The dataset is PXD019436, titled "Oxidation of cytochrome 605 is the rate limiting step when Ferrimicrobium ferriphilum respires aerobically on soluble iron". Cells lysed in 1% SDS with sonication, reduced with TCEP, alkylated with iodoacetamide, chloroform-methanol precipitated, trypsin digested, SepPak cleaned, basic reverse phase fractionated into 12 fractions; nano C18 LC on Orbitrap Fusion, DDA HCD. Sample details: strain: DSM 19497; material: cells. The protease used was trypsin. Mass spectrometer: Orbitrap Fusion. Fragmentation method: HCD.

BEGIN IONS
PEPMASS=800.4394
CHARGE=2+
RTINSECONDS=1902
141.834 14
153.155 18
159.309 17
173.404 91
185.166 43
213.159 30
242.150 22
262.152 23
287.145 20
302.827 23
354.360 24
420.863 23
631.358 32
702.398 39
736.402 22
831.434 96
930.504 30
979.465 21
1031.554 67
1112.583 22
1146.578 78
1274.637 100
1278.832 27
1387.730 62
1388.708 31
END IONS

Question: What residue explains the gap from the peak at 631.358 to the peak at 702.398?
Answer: Delta = 71.040; match: alanine (A) (residue mass 71.037).

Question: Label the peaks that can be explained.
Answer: 262.152 = y2+ +SR; 631.358 = y6+; 702.398 = y7+ +A; 831.434 = y8+ +E; 930.504 = y9+ +V; 1031.554 = y10+ +T; 1146.578 = y11+ +D; 1274.637 = y13+ +GA; 1387.730 = y14+ +L; 213.159 = b2+ +LV; 185.166 = a2+; 242.150 = int(LGA)

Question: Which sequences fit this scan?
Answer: LVLGADTVEAAQGISR, 0.99

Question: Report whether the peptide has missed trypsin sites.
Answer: Zero.

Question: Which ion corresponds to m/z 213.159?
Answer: The signal at m/z 213.159 is annotated b2+: the first 2 residues (LV), charge 1+.

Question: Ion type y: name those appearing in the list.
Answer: y2, y6, y7, y8, y9, y10, y11, y13 and y14.